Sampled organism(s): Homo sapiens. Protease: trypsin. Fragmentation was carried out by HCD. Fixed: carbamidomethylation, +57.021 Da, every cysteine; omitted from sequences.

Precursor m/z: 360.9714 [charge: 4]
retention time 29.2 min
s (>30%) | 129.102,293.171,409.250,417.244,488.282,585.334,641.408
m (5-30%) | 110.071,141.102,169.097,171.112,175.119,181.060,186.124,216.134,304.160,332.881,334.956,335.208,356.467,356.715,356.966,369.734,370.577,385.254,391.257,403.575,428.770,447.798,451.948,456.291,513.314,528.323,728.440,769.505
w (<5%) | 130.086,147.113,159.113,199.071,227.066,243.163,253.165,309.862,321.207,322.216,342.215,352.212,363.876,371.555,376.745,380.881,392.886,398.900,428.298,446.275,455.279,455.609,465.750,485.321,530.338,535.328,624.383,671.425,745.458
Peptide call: SKIRSVGKPALER, probability 99%
PTMs: none
Chemical formula: C62H113N21O18
Precursor mass error: -0.5 ppm
Matched intensity: 56%
From protein: Dipeptidyl peptidase 3 (DPP3, Q9NY33)
Position in protein: 608-620
Protein's organism: Homo sapiens
Precursor neutral mass: 1439.856 Da
Order taken from the database: S5-V6
Marked peaks: y5 = 585.334 | y5^2+ = 293.171 | y11^3+ = 409.250 | y4 = 488.282 | y3 = 417.244 | y1 = 175.119 | y12^3+ = 451.948 | int(GK) = 186.124 | y2 = 304.160 | parent-NH3^4+ = 356.715 | b8^2+ = 428.770 | int(PA-CO) = 141.102 | parent-NH3^4+ isotope = 356.966 | b7 = 728.440 | int(IRSV) = 456.291 | parent-H2O^4+ = 356.467 | int(PA) = 169.097 | b2 = 216.134 | b6 = 671.425 | b4 = 485.321 | y10^3+ = 371.555 | b10^3+ = 342.215 | b4^2+ = 243.163